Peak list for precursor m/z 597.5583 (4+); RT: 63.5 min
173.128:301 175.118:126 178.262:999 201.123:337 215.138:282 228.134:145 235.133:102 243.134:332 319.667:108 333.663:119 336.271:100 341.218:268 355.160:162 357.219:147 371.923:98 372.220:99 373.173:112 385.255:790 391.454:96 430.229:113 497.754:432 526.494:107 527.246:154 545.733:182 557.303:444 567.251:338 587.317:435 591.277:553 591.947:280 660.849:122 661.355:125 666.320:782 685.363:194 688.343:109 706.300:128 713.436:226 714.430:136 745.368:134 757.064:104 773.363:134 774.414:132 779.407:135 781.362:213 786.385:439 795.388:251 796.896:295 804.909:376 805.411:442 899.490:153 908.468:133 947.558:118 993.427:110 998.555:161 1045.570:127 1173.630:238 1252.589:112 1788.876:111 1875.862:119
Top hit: DVHSQVIC[+57.0215]E[+14.0157]VAHVTLQGDPLR [probable, 85%]
PTMs: carbamidomethylation on C8 and methylation on E9 | Calculated monoisotopic mass: 2386.2063 Da | Precursor error: -0.9 ppm | Matched intensity: 42% | Backbone bonds with an ion: 12 of 20 | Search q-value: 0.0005 | Residues whose order the peaks leave open: D1-Q5, C8-V10, G17-D18, P19-L20
Fragment assignments: {"y1": 175.12, "b6++": 333.66, "internal QVI": 341.22, "y3": 385.26, "y5": 557.30, "b5": 567.25, "b10++": 591.28, "b6": 666.32, "y6": 685.36, "b7": 779.41, "b14-H2O++": 786.39, "b14++": 795.39, "y14++": 804.91, "y14++ iso1": 805.41, "y8": 899.49, "y9": 998.56, "b11": 1252.59}

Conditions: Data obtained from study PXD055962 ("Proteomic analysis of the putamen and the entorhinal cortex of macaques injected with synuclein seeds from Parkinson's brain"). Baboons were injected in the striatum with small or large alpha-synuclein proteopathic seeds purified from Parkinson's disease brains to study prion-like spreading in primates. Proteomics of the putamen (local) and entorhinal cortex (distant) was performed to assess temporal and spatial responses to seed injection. Sample conditions: organism: Papio (baboon). Enzyme used for proteolysis: trypsin. Note that the data were acquired on Orbitrap Fusion Lumos with HCD fragmentation.